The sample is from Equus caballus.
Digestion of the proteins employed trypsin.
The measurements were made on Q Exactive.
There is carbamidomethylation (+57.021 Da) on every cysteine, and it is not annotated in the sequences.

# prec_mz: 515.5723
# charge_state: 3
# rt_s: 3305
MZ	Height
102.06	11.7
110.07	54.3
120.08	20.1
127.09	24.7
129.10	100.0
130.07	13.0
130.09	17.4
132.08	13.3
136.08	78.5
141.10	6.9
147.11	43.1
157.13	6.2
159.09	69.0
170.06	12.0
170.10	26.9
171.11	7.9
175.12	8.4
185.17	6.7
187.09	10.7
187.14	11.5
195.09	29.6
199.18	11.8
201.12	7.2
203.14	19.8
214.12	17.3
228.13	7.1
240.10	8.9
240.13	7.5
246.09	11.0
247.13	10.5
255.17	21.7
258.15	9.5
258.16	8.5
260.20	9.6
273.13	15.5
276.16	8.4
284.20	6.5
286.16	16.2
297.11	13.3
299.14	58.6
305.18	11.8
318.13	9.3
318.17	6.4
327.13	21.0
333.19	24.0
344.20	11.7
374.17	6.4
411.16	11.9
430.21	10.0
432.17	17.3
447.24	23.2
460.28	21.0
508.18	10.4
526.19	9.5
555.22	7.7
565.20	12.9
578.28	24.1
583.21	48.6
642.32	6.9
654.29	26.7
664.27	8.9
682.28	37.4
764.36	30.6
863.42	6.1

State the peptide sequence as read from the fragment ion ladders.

The neutral mass is 1543.695 Da for the 3+ precursor at m/z 515.5723.

y series, reading in from the C-terminus, initial value water plus a proton (19.018):
y1 147.11: +128.09 = K
y2 333.19: +186.08 = W
y3 447.24: +114.05 = N
y4 578.28: +131.04 = M
y5 764.36: +186.08 = W
y6 863.42: +99.06 = V
Step from the final y ion to the whole peptide (MH+): 681.28 = a gap, not read here

Beginning at a proton (1.007), read the b ions from the N-terminus:
b2 195.09: +194.08 = a gap, perhaps G + H
b4 411.16: +216.07 = a gap, perhaps D + T, or E + S
b5 526.19: +115.03 = D
b6 583.21: +57.02 = G
b7 682.28: +99.07 = V

From these steps alone: [194.08 Da][216.07 Da]DGVVWMNWK.

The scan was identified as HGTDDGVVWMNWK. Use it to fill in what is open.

HG accounts for the 194.08 gap (calc. 194.080).
TD accounts for the 216.07 gap (calc. 216.075).
Whole peptide: calculated 1543.688 Da, measured 1543.695.

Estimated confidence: 99%
Fragment ions:
ion	m/z
y1 +K	147.11
y2 +W	333.19
y3 +N	447.24
y4 +M	578.28
y5 +W	764.36
y6 +V	863.42
b2 +HG	195.09
b4 +TD	411.16
b5 +D	526.19
b6 +G	583.21
b7 +V	682.28
y1-H2O	129.10
y1-NH3	130.09
y3-NH3	430.21
y5-NH3^2	374.17
b5-H2O	508.18
b6-H2O	565.20
b7-H2O	664.27
a6	555.22
a7	654.29
int. WMN	432.17
H immonium	110.07
W immonium	159.09